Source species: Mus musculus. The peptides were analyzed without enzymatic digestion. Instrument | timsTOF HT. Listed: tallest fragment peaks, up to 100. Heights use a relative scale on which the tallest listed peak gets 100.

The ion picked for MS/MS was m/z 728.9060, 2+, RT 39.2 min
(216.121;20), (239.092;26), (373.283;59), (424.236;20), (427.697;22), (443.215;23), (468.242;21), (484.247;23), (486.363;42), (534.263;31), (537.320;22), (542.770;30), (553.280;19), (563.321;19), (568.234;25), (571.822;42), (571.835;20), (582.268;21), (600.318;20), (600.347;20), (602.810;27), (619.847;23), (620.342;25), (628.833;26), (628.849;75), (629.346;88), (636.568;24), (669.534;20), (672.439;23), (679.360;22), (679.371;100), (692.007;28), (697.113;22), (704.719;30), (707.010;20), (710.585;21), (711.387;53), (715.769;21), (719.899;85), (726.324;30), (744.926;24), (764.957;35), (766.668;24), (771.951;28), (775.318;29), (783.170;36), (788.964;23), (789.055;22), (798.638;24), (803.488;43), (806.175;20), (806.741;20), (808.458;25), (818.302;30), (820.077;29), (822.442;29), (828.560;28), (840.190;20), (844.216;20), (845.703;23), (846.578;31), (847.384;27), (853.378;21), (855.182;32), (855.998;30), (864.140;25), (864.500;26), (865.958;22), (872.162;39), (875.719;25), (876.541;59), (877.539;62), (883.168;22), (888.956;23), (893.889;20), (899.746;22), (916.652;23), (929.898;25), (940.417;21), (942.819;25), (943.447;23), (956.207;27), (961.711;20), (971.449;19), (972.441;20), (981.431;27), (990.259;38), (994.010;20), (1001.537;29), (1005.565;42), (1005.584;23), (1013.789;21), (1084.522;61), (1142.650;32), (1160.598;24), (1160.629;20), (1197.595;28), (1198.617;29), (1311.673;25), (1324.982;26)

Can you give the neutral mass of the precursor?
Subtract 1.00728 from the m/z and multiply the result by 2: 1455.797 Da.

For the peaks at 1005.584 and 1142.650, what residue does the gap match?
The separation is 137.066, consistent with histidine (H) at residue mass 137.059.

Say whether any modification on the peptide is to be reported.
Nope.

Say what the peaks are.
373.283  y3 +LLK
486.363  y4 +L
672.439  y5 +W
876.541  y7 +FG
1005.584  y8 +E
1142.650  y9 +H
571.822  y9++
628.849  y10++ +N
679.371  y11++ +T
971.449  b8
1084.522  b9 +L
542.770  b9++
1197.595  b10 +L
563.321  y9-NH3++
619.847  y10-H2O++
620.342  y10-NH3++
534.263  b9-NH3++
943.447  a8
719.899  precursor-H2O++
629.346  y10++ isotope
877.539  y7 isotope

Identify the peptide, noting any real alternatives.
VTNHEFGWLLLK [99%]

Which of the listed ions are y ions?
y3, y4, y5, y7, y8, y9, y10 and y11.

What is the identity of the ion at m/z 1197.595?
Peak m/z 1197.595 -> b10: the first 10 residues (VTNHEFGWLL), charge 1+.

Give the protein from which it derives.
Carboxylesterase 3A (Ces3a, Q63880), residues 343 to 354 (not unique: other genes encoding it, 1).